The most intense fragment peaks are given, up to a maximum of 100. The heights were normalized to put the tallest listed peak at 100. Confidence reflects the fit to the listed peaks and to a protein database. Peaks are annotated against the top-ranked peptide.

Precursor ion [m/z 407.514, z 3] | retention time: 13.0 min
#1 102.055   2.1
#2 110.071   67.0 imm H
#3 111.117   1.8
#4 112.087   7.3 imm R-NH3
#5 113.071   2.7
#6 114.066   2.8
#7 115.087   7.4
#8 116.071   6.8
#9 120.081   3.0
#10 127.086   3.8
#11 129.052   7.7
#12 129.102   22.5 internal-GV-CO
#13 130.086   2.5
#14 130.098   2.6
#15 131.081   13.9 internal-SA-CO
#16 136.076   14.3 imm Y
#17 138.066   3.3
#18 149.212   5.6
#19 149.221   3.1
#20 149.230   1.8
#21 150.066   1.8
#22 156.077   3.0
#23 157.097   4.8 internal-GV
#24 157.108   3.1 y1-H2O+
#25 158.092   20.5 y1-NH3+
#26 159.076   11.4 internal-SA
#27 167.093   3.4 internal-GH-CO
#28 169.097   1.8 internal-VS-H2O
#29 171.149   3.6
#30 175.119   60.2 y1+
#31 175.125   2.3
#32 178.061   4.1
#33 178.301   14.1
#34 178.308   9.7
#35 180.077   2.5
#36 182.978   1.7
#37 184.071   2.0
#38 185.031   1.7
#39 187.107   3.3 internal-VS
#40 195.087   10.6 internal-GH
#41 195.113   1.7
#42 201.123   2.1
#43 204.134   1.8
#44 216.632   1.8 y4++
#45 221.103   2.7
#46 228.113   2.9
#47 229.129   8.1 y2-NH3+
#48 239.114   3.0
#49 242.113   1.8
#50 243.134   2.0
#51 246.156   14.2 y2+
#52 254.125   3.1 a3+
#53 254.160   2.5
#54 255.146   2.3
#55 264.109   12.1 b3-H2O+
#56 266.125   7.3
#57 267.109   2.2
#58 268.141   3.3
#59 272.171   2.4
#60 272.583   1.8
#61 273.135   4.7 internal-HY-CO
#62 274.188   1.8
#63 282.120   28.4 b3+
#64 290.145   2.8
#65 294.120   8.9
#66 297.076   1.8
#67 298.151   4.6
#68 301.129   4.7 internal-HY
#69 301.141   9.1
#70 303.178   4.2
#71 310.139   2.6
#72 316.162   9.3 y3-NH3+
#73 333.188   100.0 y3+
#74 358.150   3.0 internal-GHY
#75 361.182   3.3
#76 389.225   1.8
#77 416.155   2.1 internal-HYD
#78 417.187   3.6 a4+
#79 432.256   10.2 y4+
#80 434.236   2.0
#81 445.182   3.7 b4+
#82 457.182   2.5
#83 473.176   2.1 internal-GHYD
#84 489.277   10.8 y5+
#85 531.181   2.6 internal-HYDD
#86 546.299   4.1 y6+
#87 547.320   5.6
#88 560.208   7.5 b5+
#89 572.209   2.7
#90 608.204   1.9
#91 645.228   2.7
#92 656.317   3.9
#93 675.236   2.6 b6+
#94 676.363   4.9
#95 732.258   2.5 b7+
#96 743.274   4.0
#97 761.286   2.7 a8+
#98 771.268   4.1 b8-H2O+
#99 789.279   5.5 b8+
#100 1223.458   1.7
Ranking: {"SGHYDDGGVSAR": "99%"}
Mods: none
Elemental formula: C49H73N17O20
Intensity explained: 70%
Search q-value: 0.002
Specificity: one end was not made by the enzyme

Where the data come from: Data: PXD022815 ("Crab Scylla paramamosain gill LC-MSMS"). The specimen is from Scylla paramamosain. Enzyme: trypsin. MS2 spectra: HCD, acquired on Orbitrap Fusion Lumos.